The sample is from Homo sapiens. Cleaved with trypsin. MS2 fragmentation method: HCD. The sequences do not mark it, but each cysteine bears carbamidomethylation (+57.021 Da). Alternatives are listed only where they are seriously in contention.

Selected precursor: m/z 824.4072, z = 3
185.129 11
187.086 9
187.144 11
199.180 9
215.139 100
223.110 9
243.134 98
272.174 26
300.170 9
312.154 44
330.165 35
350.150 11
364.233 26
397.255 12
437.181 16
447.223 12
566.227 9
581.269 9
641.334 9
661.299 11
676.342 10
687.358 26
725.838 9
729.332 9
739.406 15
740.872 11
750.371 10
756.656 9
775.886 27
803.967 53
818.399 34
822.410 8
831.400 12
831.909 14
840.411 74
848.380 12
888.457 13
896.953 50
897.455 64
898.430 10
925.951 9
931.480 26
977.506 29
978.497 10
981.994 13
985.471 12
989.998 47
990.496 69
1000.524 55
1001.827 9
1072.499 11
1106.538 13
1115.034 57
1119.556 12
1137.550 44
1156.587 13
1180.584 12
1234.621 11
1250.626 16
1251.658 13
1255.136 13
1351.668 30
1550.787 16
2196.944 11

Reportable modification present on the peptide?
The answer is no.

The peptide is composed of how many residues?
A total of 20 residues.

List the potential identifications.
LESYWIEAQTLCHTVNEHLK, confident, 99%

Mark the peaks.
397.255 = y3, 739.406 = y6, 977.506 = y8, 1137.550 = y9, 1250.626 = y10, 1351.668 = y11, 676.342 = y11^2, 1550.787 = y13, 775.886 = y13^2, 840.411 = y14^2, 896.953 = y15^2, 989.998 = y16^2, 1115.034 = y18^2, 243.134 = b2, 330.165 = b3, 1119.556 = y9-H2O, 831.400 = y14-H2O^2, 831.909 = y14-NH3^2, 888.457 = y15-NH3^2, 1106.538 = y18-NH3^2, 312.154 = b3-H2O, 661.299 = b5-H2O, 215.139 = a2, 818.399 = parent-H2O^3, 272.174 = internal WI-CO, 300.170 = internal WI, 350.150 = internal YW, 437.181 = internal SYW, 566.227 = internal ESYW, 897.455 = y15^2 iso1, 990.496 = y16^2 iso1

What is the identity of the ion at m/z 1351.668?
That peak, m/z 1351.668, is y11: the last 11 residues (TLCHTVNEHLK), charge 1+.

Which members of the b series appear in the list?
b2 and b3.

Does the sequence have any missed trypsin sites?
Missed sites: 0.